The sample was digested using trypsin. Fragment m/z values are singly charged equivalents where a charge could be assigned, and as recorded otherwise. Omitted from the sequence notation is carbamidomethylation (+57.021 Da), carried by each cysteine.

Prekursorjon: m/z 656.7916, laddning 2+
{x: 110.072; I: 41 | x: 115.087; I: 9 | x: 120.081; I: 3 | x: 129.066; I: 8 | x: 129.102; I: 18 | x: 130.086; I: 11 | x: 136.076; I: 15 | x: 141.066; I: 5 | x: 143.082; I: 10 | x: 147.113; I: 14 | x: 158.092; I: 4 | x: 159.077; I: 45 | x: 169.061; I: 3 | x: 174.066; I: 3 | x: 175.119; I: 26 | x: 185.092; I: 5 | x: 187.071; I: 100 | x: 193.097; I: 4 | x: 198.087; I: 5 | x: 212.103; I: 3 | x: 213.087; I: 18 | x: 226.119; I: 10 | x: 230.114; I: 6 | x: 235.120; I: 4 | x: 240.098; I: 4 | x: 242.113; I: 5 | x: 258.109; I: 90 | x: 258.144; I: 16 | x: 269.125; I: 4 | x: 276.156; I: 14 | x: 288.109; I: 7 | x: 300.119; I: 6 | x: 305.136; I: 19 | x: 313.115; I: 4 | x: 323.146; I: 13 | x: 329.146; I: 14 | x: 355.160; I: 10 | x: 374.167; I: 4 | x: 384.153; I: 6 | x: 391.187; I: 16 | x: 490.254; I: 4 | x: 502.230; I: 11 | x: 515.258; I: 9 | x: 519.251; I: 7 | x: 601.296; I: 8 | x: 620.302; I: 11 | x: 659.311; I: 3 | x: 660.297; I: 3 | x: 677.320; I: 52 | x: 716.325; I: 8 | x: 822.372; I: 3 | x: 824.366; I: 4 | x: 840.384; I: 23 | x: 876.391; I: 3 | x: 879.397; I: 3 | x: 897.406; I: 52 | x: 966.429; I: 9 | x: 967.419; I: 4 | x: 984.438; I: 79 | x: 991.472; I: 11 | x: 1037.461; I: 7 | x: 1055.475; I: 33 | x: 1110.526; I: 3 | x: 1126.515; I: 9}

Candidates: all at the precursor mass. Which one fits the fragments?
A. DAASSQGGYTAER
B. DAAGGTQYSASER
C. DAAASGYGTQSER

C, namely DAAASGYGTQSER. How many b and y ions does each candidate match? 5 for A, 7 for B and 12 for C.

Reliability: 0.99
Peak annotations:
175.12: y(1)
519.25: y(4)
620.30: y(5)
677.32: y(6)
840.38: y(7)
897.41: y(8)
984.44: y(9)
1055.48: y(10)
1126.52: y(11)
187.07: b(2)
258.11: b(3)
329.15: b(4)
158.09: y(1)-NH3
374.17: y(3)-NH3
502.23: y(4)-NH3
659.31: y(6)-H2O
660.30: y(6)-NH3
822.37: y(7)-H2O
879.40: y(8)-H2O
966.43: y(9)-H2O
967.42: y(9)-NH3
1037.46: y(10)-H2O
169.06: b(2)-H2O
240.10: b(3)-H2O
159.08: a(2)
230.11: a(3)
115.09: int(AA-CO)
143.08: int(AA)
136.08: Y immonium